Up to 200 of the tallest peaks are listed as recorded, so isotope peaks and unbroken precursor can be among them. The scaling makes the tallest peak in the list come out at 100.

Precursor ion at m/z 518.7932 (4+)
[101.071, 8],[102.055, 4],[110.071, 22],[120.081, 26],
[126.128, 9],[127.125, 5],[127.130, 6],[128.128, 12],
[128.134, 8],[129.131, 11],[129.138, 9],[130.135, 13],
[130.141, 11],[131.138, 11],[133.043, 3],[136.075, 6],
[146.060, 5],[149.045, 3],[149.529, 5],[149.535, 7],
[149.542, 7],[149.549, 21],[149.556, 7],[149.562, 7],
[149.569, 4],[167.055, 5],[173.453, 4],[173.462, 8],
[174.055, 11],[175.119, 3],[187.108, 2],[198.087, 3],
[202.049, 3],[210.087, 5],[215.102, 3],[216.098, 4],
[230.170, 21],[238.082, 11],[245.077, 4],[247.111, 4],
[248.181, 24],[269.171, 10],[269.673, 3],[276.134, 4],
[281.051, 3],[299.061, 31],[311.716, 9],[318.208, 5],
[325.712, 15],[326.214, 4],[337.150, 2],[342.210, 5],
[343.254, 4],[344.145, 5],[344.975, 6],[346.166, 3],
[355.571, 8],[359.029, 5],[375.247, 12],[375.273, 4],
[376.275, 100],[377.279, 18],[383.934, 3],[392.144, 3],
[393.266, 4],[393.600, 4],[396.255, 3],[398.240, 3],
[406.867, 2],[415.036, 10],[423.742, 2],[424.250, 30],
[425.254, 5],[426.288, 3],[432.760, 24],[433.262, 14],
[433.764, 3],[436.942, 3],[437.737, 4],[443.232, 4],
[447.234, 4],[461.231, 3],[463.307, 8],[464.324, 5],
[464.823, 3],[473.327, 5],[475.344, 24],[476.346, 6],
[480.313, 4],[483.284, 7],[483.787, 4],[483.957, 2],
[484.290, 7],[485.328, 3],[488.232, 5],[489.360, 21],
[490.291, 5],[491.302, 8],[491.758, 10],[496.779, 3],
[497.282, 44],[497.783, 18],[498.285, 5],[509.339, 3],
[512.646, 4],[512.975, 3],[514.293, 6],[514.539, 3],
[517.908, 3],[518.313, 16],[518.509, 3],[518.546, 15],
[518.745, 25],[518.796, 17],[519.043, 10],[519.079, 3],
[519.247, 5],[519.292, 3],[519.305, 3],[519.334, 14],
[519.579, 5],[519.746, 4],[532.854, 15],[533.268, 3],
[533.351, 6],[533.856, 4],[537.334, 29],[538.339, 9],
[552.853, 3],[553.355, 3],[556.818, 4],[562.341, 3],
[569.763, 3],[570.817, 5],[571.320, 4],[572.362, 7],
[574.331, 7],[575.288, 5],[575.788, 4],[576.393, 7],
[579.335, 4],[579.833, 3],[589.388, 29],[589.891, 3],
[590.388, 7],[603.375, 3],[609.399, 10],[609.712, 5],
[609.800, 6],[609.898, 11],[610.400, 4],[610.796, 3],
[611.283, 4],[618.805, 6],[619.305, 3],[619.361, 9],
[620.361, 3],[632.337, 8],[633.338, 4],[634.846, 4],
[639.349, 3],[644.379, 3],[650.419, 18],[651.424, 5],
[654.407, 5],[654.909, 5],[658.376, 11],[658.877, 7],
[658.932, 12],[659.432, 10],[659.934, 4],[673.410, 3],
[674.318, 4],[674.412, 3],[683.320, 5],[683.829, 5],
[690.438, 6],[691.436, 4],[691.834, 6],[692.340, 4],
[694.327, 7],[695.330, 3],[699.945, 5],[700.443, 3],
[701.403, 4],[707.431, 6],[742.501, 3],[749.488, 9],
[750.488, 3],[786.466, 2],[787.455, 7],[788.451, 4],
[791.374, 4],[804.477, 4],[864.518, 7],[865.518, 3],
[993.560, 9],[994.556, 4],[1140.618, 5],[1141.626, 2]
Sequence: [TMT6plex]-GHIIVDEFQNTNVK[TMT6plex] 99%
Mods: a TMT 6/10/11-plex tag on the N-terminus and a TMT 6/10/11-plex tag on K14
Elemental formula: C87[13C]8H152N22[15N]2O27
Calculated monoisotopic mass: 2071.1468 Da
Mass error: -1.5 ppm
Intensity explained: 50%
Bonds covered: 12 of 13
Source protein: Glutathione reductase, mitochondrial (GSR, P00390)
Residues whose order the peaks leave open: G1-H2
Fragment matches:
* 376.275 = y1
* 497.282 = b7 2+
* 424.250 = b2
* 537.334 = b3
* 589.388 = y3
* 120.081 = imm F
* 432.760 = b6 2+
* 475.344 = y2
* 110.071 = imm H
* 230.170 = cleaved tag
* 377.279 = y1 13C
* 497.783 = b7 2+ 13C
* 650.419 = b4
* 518.796 = p 4+
* 325.712 = b4 2+
* 433.262 = b6 2+ 13C
* 130.135 = reporter ion
* 128.128 = reporter ion
* 375.247 = b5 2+
* 129.131 = reporter ion
* 131.138 = reporter ion
* 130.141 = reporter ion
* 269.171 = b3 2+
* 519.043 = p 4+ 13C
* 129.138 = reporter ion
* 749.488 = b5
* 126.128 = reporter ion
* 993.560 = b7
* 538.339 = b3 13C
* 128.134 = reporter ion
* 101.071 = imm Q
* 590.388 = y3 13C
* 864.518 = b6
* 787.455 = y5-NH3
* 572.362 = y3-NH3
* 690.438 = y4
* 514.293 = p-H2O 4+
* 127.130 = reporter ion
* 476.346 = y2 13C
* 651.424 = b4 13C
* 127.125 = reporter ion
* 570.817 = b8 2+
* 425.254 = b2 13C
* 498.285 = b7 2+ 13C2
* 1140.618 = b8
* 344.145 = int VDE
* 326.214 = b4 2+ 13C
* 245.077 = int DE
* 634.846 = b9 2+
* 102.055 = imm E
* 571.320 = b8 2+ 13C
* 804.477 = y5
* 994.556 = b7 13C
* 216.098 = int NT
* 691.436 = y4 13C
* 276.134 = int FQ
* 215.102 = int VD
* 673.410 = y4-NH3
* 865.518 = b6 13C
* 750.488 = b5 13C
* 519.292 = p 4+ 13C2
* 269.673 = b3 2+ 13C
* 433.764 = b6 2+ 13C2
* 514.539 = p-NH3 4+
* 674.412 = y4-NH3 13C
* 509.339 = a3
* 198.087 = int NT-H2O
* 392.144 = int DEF
* 396.255 = a2
* 786.466 = y5-H2O
* 187.108 = int VD-CO
* 1141.626 = b8 13C

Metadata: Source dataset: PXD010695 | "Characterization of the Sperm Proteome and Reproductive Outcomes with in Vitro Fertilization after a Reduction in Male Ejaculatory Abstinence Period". Sample species: Homo sapiens. Conditions of this sample: material: sperm from semen; clinical group: normal. The protease used was trypsin. How were the spectra acquired? On Orbitrap Fusion, using HCD.